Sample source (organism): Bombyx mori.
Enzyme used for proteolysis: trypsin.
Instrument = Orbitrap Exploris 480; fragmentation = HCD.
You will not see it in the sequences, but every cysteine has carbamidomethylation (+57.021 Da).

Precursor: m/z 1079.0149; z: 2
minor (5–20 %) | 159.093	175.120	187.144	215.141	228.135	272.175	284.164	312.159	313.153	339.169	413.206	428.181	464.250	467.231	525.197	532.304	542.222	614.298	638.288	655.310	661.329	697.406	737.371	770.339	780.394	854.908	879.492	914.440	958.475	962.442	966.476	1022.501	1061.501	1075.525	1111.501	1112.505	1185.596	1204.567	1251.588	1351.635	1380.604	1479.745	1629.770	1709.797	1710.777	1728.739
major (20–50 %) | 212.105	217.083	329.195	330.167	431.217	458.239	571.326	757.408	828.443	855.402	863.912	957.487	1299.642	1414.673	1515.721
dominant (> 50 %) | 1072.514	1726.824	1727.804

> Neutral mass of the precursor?
The expression (m/z − 1.00728) × 2 evaluates to 2156.015 Da.

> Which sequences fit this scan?
TDLTPNTDNIDEAWIEGPR - 99%

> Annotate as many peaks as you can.
1726.824 y15, 1072.514 y9, 329.195 y3, 330.167 b3, 863.912 y15^2, 1299.642 y11, 217.083 b2, 957.487 y8, 1515.721 y13, 757.408 y6, 212.105 internal-PN, 1414.673 y12, 571.326 y5, 431.217 b4, 828.443 y7, 855.402 y15-NH3^2, 458.239 y4, 1185.596 y10, 428.181 internal-PNTD, 215.141 internal-LT, 175.120 y1, 313.153 internal-TPN, 1629.770 y14, 854.908 y15-H2O^2, 413.206 b4-H2O, 1709.797 y15-NH3, 655.310 internal-PNTDNI, 312.159 b3-H2O, 228.135 internal-NI, 542.222 internal-PNTDN, 272.175 y2, 159.093 immonium W, 187.144 internal-LT-CO, 914.440 y16^2

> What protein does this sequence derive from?
Uncharacterized protein (A0A8R2R075), residues 194 to 212 (shared; other genes: 1).

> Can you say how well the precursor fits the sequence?
Expected m/z 1079.0084; deviation +6.0 ppm.